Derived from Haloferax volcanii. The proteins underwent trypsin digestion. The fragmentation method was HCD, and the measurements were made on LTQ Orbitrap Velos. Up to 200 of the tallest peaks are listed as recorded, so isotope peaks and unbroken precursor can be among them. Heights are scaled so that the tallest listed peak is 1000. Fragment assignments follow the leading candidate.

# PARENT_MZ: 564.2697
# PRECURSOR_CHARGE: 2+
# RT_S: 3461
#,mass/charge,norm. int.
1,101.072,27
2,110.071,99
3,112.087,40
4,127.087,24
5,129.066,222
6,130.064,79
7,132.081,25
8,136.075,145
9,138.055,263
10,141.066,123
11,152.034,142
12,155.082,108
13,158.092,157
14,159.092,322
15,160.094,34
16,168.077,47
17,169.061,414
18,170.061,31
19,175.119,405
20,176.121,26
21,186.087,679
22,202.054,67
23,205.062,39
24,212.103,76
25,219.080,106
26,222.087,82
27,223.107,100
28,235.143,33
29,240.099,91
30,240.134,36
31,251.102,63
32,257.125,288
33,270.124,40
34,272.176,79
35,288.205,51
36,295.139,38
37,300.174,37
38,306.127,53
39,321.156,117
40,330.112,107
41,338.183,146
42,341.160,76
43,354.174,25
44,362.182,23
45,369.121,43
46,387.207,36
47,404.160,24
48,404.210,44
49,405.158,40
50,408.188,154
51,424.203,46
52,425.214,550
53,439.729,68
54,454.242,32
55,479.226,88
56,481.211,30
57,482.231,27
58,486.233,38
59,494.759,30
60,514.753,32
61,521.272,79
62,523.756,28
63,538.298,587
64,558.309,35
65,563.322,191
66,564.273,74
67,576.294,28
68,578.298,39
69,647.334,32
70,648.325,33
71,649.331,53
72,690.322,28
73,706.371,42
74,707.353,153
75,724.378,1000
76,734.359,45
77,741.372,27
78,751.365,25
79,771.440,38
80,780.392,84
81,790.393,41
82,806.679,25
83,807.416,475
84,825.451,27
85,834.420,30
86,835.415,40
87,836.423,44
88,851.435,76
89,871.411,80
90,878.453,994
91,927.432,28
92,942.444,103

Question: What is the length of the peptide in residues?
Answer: Length: 9 residues.

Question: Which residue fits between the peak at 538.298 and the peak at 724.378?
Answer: The residue mass of tryptophan (W) is 186.079, which matches the gap of 186.080.

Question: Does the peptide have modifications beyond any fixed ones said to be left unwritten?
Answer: Yes, it carries oxidation on M4.

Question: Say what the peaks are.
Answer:
175.119: y1 +R
338.183: y2 +Y
425.214: y3 +S
538.298: y4 +L
724.378: y5 +W
871.411: y6 +M(ox)
942.444: y7 +A
186.087: b2 +GQ
257.125: b3 +A
404.160: b4 +M(ox)
321.156: y2-NH3
408.188: y3-NH3
521.272: y4-NH3
706.371: y5-H2O
707.353: y5-NH3
807.416: y6-CH4SO
878.453: y7-CH4SO
168.077: b2-H2O
169.061: b2-NH3
240.099: b3-NH3
158.092: a2
564.273: prec++
219.080: int(AM(ox))
223.107: int(SY-CO)
251.102: int(SY)
405.158: int(AM(ox)W)
101.072: immonium Q
112.087: immonium R-NH3
136.075: immonium Y
159.092: immonium W
160.094: immonium W isotope
176.121: y1 isotope

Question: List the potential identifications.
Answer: {"GQAM(ox)WLSYR": "99%"}

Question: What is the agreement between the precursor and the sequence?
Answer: From the calculated m/z, 564.2688, an error of +1.7 ppm follows.

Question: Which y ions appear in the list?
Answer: y1, y2, y3, y4, y5, y6 and y7.

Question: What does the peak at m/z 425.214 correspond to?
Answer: The signal at m/z 425.214 is annotated y3: the last 3 residues (SYR), charge 1+.

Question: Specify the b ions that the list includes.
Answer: b2, b3 and b4.